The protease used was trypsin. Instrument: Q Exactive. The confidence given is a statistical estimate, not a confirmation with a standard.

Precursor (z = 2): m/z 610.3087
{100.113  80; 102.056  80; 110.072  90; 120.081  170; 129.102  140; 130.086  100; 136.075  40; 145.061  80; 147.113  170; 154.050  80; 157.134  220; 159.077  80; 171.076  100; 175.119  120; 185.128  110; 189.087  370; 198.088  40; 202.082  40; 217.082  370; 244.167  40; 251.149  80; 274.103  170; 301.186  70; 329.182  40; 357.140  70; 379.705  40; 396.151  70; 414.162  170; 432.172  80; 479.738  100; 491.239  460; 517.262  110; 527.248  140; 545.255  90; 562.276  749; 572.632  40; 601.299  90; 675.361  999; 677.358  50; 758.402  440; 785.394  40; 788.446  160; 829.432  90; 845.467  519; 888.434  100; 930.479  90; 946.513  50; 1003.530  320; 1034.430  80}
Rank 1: SEGTGIIAGGAMR
Probability correct: 0.99
Mods: none
Formula: C49H86N16O18S
Precursor error: +0.1 ppm
Intensity explained: 69%
Bonds covered: 8 of 12
Cleavage: one end was not made by the enzyme
Residues whose order the peaks leave open: S1-E2, G9-M12
Ions assigned: 175.119 (y1 +R), 491.239 (y5), 562.276 (y6 +A), 675.361 (y7 +I), 788.446 (y8 +I), 845.467 (y9 +G), 946.513 (y10 +T), 1003.530 (y11 +G), 217.082 (b2 +SE), 274.103 (b3 +G), 432.172 (b5 +TG), 545.255 (b6 +I), 357.140 (b4-18), 414.162 (b5-18), 527.248 (b6-18), 189.087 (a2), 517.262 (a6), 601.299 (precursor-18^2), 157.134 (internal-IA-28), 159.077 (internal-GT), 185.128 (internal-IA), 329.182 (internal-GTGI), 102.056 (E immonium)